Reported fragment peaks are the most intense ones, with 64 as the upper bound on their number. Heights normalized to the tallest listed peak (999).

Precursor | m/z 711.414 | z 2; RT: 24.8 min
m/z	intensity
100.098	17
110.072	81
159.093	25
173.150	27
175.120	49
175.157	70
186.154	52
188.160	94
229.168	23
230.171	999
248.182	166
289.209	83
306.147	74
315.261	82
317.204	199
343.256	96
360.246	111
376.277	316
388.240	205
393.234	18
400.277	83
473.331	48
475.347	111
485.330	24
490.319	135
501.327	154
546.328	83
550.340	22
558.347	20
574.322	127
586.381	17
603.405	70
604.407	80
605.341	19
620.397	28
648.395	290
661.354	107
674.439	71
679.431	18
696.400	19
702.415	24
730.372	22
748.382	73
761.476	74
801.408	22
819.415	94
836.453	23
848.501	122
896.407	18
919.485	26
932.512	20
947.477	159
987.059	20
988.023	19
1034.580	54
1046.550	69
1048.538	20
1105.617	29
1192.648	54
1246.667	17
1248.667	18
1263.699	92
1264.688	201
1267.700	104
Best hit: (tmt)-SAWSSAQVK(tmt)
Conf.: 99%
Modifications: a TMT 6/10/11-plex tag on the N-terminus and a TMT 6/10/11-plex tag on K9 | Molecular formula: C58[13C]8H106N14[15N]2O18 | Calculated monoisotopic mass: 1420.8080 Da | Matched intensity: 58% | Bonds covered: 8 of 8 | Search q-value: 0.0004 | Protein: Neutral cholesterol ester hydrolase 1 (NCEH1, Q6PIU2) | Organism: Homo sapiens | Neutral mass: 1420.813 Da | Stretches of unproven order: none
What each peak is: 230.17 whole tag, 376.28 y1+, 388.24 b2+, 317.20 b1+, 947.48 b7+, 574.32 b3+, 848.50 y6+, 360.25 a2+, 475.35 y2+, 661.35 b4+, 819.42 b6+, 289.21 a1+, 546.33 a3+, 761.48 y5+, 748.38 b5+, 674.44 y4+, 603.41 y3+, 1046.55 b8+, 1034.58 y7+, 1105.62 y8+, 919.49 a7+, 159.09 Imm-W, 702.42 parent-H2O++, 801.41 b6-H2O+, 730.37 b5-H2O+, 586.38 y3-NH3+

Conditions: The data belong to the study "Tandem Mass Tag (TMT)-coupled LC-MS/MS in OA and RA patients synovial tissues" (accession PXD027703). Sample from Homo sapiens. The sample: run type: fraction series; material: synovial tissue; mixed groups: rheumatoid arthritis pools and osteoarthritis pools; extract: high pH reversed-phase peptide fraction. Proteolysis: trypsin. The spectra come from Q Exactive, and fragmentation was by HCD.